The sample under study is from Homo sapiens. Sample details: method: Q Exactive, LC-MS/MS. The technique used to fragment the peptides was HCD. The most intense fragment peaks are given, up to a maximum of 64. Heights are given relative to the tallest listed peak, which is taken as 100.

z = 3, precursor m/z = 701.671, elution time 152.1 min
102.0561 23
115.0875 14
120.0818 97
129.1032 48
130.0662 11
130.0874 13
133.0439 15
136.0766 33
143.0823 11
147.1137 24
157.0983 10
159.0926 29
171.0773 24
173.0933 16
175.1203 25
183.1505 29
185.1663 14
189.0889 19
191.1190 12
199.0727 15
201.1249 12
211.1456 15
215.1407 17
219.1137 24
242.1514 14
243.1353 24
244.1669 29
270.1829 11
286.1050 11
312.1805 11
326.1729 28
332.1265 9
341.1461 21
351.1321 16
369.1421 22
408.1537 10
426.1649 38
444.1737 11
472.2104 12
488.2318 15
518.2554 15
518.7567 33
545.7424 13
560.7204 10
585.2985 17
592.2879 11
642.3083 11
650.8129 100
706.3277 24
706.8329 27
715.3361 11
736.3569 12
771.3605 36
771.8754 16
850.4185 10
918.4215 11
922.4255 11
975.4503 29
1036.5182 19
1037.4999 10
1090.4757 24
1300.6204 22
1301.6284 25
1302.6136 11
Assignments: y1 +R (175.1203); y2 +H (312.1805); y3 +C(cam) (472.2104); y4 +L (585.2985); y6 +GE (771.3605); y7 +F (918.4215); y8 +G (975.4503); y8^2+ (488.2318); y9 +D (1090.4757); y9^2+ (545.7424); y11 +PL (1300.6204); y11^2+ (650.8129); y12^2+ +Q(deam) (715.3361); y13^2+ +L (771.8754); y11-NH3^2+ (642.3083); y12-H2O^2+ (706.3277); b2-H2O (199.0727); b3-H2O (286.1050); b5-H2O (444.1737); a1 (102.0561); a2 (189.0889); GV-CO internal (129.1032); GV internal (157.0983); PL-CO internal (183.1505); PL internal (211.1456); LQ(deam)-CO internal (215.1407); LQ(deam) internal (243.1353); GVL internal (270.1829); PLD internal (326.1729); immonium F (120.0818); immonium C(cam) (133.0439); y12-H2O^2+ 13C (706.8329); y11 13C (1301.6284)
Assignment: ESSTGVLQ(deam)PLDGFGELC(cam)HR
Reliability: very strong, 99%
Modifications: deamidation on Q8 and carbamidomethylation on C17 | Molecular formula: C89H139N25O32S | Share of listed intensity explained: 60% | From protein: Alanine--glyoxylate aminotransferase (AGXT, P21549) | Position in protein: 157-175 | Measured neutral mass: 2101.991 Da